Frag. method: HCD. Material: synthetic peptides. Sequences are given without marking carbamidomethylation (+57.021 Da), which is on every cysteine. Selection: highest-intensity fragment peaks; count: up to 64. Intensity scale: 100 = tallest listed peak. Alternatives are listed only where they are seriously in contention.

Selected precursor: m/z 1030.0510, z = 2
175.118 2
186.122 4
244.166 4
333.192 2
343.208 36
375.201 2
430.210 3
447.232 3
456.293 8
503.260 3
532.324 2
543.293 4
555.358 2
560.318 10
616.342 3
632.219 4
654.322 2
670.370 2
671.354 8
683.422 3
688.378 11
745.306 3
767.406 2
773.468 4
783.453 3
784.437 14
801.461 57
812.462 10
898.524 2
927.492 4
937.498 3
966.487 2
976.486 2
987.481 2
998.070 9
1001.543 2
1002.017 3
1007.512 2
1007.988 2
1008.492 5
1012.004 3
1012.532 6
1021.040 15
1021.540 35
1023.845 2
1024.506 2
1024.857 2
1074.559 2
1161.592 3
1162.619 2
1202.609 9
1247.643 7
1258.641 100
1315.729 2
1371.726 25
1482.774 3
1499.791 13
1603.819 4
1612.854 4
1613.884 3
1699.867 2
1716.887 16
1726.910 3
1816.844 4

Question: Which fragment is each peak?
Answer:
mz,ion
175.118,y1
343.208,y3
456.293,y4
555.358,y5
683.422,y6
812.462,y7
927.492,y8
1074.559,y9
1161.592,y10
1258.641,y11
1371.726,y12
1499.791,y13
1612.854,y14
1726.910,y15
937.498,y16^2+
1001.543,y17^2+
186.122,b2
333.192,b3
447.232,b4
560.318,b5
688.378,b6
801.461,b7
898.524,b8
1247.643,b11
1603.819,b14
1716.887,b15
1482.774,y13-NH3
430.210,b4-NH3
543.293,b5-NH3
670.370,b6-H2O
671.354,b6-NH3
783.453,b7-H2O
784.437,b7-NH3
1699.867,b15-NH3
532.324,a5
773.468,a7
1021.040,precursor-H2O^2+
1021.540,precursor-NH3^2+
375.201,FNL internal
503.260,FNLQ internal

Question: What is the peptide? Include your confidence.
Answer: GKFNLQLPSFDEQVIPAR (confident)

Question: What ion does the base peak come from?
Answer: That's y11 at m/z 1258.641, in other words the last 11 residues (PSFDEQVIPAR), charge 1+.